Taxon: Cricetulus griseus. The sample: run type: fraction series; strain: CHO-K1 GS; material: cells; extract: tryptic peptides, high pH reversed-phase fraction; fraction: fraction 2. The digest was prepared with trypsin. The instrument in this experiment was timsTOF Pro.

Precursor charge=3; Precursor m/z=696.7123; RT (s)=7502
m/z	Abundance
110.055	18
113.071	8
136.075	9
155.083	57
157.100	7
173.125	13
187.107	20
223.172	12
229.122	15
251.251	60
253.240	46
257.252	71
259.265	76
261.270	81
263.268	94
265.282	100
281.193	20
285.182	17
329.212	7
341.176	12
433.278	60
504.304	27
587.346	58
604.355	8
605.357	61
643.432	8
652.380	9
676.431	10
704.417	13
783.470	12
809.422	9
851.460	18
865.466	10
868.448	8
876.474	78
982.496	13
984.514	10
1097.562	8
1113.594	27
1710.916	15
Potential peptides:
* [TMTpro]-QATVGDVNTDRPGLLDL	very likely
Modifications: a TMTpro tag on the N-terminus
Formula: C83[13C]7H151N23[15N]2O31
Calculated monoisotopic mass: 2087.1183 Da
Precursor mass error: -1.6 ppm
Explained intensity: 31%
Bonds covered: 7 of 16
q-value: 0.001
Precursor neutral mass: 2087.115 Da
Residues whose order the peaks leave open: G5-D6, N8-D10, R11-L17
Fragment annotation: y2-H2O (229.122) | b1 (433.278) | b2 (504.304) | b3-H2O (587.346) | b3 (605.357) | a4 (676.431) | b4 (704.417) | y7 (783.470) | b6 (876.474) | y10 (1113.594) | b14-H2O (1710.916)